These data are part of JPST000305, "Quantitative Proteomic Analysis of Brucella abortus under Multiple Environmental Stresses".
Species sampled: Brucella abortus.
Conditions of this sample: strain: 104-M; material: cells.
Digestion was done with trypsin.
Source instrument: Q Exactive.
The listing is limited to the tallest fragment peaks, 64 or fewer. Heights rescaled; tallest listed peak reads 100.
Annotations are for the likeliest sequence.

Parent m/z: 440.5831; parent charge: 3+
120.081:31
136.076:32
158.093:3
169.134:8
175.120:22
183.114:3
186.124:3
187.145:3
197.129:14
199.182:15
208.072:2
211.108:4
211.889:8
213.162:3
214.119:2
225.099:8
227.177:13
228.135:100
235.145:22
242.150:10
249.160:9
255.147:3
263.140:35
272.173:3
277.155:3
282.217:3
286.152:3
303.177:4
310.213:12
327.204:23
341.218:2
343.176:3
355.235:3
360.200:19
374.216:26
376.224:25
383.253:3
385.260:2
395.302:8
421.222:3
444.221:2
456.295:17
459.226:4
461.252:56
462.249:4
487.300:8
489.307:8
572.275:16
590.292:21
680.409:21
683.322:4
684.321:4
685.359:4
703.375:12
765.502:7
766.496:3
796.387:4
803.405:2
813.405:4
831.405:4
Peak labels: 461.25 (y4) | 263.14 (b2) | 136.08 (imm(Y)) | 376.22 (b3) | 175.12 (y1) | 235.15 (a2) | 590.29 (y5) | 360.20 (y3) | 572.28 (y5-H2O) | 199.18 (int(LL-CO)) | 227.18 (int(LL)) | 703.38 (y6) | 242.15 (int(LQ)) | 249.16 (int(YL-CO)) | 489.31 (b4) | 685.36 (y6-H2O) | 303.18 (y2) | 158.09 (y1-NH3) | 355.24 (int(LLQ)) | 286.15 (y2-NH3) | 277.16 (int(YL)) | 343.18 (y3-NH3) | 444.22 (y4-NH3)
ID: VYLLQLETGQR
Confidence: 0.99
Molecular formula: C59H98N16O18; Calculated monoisotopic mass: 1318.7245 Da; Error: +2.2 ppm; Bond coverage: 9 of 10; From protein: Tol-Pal system protein TolB (tolB, Q57BI3); Protein positions: 236-246; Observed mass: 1318.727 Da; Residues the ladder does not order: V1-Y2